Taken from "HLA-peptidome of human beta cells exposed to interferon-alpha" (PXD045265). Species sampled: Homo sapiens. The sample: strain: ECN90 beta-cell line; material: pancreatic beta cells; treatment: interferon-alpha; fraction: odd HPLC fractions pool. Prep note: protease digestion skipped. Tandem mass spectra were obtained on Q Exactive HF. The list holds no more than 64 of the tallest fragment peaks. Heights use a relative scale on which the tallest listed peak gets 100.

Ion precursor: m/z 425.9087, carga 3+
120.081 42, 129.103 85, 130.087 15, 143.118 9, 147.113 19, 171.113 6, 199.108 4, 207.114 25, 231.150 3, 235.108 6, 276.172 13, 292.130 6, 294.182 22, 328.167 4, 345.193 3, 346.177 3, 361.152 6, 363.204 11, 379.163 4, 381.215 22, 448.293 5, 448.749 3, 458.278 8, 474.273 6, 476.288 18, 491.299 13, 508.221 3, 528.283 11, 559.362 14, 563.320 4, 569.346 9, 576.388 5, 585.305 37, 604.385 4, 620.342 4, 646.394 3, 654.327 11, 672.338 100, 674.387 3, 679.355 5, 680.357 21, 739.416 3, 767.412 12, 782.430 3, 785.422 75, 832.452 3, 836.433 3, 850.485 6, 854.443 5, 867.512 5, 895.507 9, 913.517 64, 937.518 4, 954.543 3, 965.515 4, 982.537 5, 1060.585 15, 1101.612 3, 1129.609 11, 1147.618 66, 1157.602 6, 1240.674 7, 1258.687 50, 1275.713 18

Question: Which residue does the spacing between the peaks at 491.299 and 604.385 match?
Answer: The spacing comes out at 113.086. That corresponds to leucine or isoleucine (L/I), residue mass 113.084.

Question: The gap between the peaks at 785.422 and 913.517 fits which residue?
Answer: They sit 128.095 apart, and that matches lysine (K) (residue mass 128.095).

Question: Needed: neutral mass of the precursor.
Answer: (m/z − 1.00728) × 3 = 1274.704 Da.

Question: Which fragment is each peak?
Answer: 120.081 [imm F], 129.103 [y1-H2O], 130.087 [y1-NH3], 147.113 [y1], 199.108 [b2-NH3], 207.114 [int SF-CO], 235.108 [int SF], 276.172 [y2-H2O], 292.130 [int SGF], 294.182 [y2], 345.193 [b3-H2O], 346.177 [b3-NH3], 363.204 [b3], 379.163 [int SGFS], 381.215 [y3], 448.749 [y8-NH3(2+)], 474.273 [b4-NH3], 476.288 [int SFKL], 491.299 [b4], 528.283 [y4], 576.388 [a5], 585.305 [y5], 604.385 [b5], 654.327 [y6-H2O], 672.338 [y6], 674.387 [b6-NH3], 767.412 [y7-H2O], 785.422 [y7], 867.512 [a8], 895.507 [b8], 913.517 [y8], 954.543 [a9], 965.515 [b9-NH3], 982.537 [b9], 1060.585 [y9], 1101.612 [a10], 1129.609 [b10], 1147.618 [y10], 1275.713 [parent]

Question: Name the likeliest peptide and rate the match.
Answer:
#1 KSFKLSGFSFK	very high, 99%

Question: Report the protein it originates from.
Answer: Myristoylated alanine-rich C-kinase substrate (MARCKS, P29966), residues 162 to 172.

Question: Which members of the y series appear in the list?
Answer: y1, y2, y3, y4, y5, y6, y7, y8, y9 and y10.

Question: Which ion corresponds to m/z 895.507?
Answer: Peak at m/z 895.507, assigned b8: the first 8 residues (KSFKLSGF), charge 1+.

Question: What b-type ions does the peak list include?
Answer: b3, b4, b5, b8, b9 and b10.